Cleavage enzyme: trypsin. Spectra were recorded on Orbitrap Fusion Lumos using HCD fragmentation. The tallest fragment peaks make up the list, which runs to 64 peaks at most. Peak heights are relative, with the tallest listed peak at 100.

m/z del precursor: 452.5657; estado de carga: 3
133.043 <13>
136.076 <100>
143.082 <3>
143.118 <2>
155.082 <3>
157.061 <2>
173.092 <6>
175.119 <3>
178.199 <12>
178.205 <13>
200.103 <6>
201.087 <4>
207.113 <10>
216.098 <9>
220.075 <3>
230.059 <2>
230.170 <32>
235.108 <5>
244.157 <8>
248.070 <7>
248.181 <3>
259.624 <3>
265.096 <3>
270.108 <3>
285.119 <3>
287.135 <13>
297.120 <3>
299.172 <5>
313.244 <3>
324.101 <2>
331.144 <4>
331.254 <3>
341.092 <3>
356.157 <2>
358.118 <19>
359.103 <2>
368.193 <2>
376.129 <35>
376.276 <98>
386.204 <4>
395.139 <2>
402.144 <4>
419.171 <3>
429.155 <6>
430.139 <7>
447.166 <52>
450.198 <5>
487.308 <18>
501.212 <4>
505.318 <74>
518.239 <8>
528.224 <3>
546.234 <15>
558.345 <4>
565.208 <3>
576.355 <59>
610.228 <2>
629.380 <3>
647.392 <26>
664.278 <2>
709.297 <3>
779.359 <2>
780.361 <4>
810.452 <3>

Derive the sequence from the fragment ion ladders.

Precursor m/z = 452.5657, charge = 3+, neutral mass = 1354.675 Da.

y ions: C-terminus first, starting mass water plus a proton (19.018):
y1 376.276: +357.258 = K(+229.16)
y2 505.318: +129.042 = E
y3 576.355: +71.037 = A
y4 647.392: +71.037 = A
y5 810.452: +163.060 = Y
Gap between the last y ion and the whole peptide (MH+): 545.23 = residues not identified by this step

b ladder, starting at 1.007 for a proton, read from the N-terminus:
b2 248.070: +247.063 = possibly C(+57.02) + S
b3 376.129: +128.059 = Q
b4 447.166: +71.037 = A
b5 546.234: +99.068 = V
b6 709.297: +163.063 = Y

These singly charged ions give only part of the sequence: [247.063]QAVYAAEK[+229.1629].

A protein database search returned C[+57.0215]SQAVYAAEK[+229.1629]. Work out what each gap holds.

247.063 Da is C[+57.0215]S, whose residues add up to 247.063.
The peptide's calculated mass is 1354.675 Da.

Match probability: 0.99
Peak identities:
133.043,a1
136.076,Y immonium
143.082,int(AA)
173.092,int(AE-CO)
200.103,int(QA)
201.087,int(AE)
207.113,int(YA-CO)
216.098,int(SQ)
220.075,a2
230.059,b2-H2O
230.170,whole tag
235.108,int(YA)
244.157,y2-H2O++
248.070,b2
287.135,int(SQA)
299.172,int(QAV)
358.118,b3-H2O
359.103,b3-NH3
376.129,b3
376.276,y1
386.204,int(SQAV)
419.171,a4
429.155,b4-H2O
430.139,b4-NH3
447.166,b4
487.308,y2-H2O
505.318,y2
518.239,a5
528.224,b5-H2O
546.234,b5
558.345,y3-H2O
576.355,y3
629.380,y4-H2O
647.392,y4
709.297,b6
810.452,y5